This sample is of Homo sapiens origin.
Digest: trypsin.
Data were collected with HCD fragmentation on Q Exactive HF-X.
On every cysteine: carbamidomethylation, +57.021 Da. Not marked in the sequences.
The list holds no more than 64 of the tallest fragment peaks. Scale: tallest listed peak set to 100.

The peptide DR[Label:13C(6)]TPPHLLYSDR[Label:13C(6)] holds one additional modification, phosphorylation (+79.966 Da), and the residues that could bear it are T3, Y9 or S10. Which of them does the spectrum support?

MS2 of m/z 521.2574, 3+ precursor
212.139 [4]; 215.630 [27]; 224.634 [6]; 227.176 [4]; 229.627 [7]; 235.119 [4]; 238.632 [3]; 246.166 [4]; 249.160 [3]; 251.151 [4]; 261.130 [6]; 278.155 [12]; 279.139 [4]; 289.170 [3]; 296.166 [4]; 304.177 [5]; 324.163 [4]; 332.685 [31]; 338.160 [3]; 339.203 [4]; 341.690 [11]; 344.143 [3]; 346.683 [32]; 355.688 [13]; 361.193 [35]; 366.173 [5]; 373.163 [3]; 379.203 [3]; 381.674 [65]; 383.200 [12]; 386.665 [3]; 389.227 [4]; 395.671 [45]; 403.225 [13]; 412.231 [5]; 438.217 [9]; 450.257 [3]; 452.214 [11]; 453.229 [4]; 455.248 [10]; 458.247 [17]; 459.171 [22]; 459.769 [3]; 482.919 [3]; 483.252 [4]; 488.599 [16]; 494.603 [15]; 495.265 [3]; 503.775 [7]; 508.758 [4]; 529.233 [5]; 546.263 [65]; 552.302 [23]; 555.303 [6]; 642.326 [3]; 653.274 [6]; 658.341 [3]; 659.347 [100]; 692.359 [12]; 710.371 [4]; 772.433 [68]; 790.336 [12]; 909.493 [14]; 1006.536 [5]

Ion(s) y4 at 546.263, y5 at 659.347 and y6 at 772.433: match for T3, no match for Y9. Putting the modification on T3 matches y4 at 546.263, y5 at 659.347 and y6 at 772.433; putting it on S10 does not. The site of modification is T3; the peptide is DR[Label:13C(6)]T[Phospho]PPHLLYSDR[Label:13C(6)].

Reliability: confident, 99%
What each peak is: 296.166 y2, 383.200 y3, 546.263 y4, 659.347 y5, 772.433 y6, 909.493 y7, 455.248 y7(2+), 1006.536 y8, 503.775 y8(2+), 552.302 y9(2+), 482.919 y11(3+), 278.155 b2, 459.171 b3, 653.274 b5, 790.336 b6, 395.671 b6(2+), 452.214 b7(2+), 508.758 b8(2+), 279.139 y2-NH3, 366.173 y3-NH3, 529.233 y4-NH3, 642.326 y5-NH3, 495.265 y8-NH3(2+), 261.130 b2-NH3, 361.193 b3-H3PO4, 458.247 b4-H3PO4, 229.627 b4-H3PO4(2+), 555.303 b5-H3PO4, 692.359 b6-H3PO4, 346.683 b6-H3PO4(2+), 386.665 b6-H2O(2+), 403.225 b7-H3PO4(2+), 459.769 b8-H3PO4(2+), 488.599 parent-H3PO4(3+), 227.176 int LL, 235.119 int PH, 251.151 int HL, 344.143 int R[Label:13C(6)]T[Phospho], 483.252 y11(3+) iso1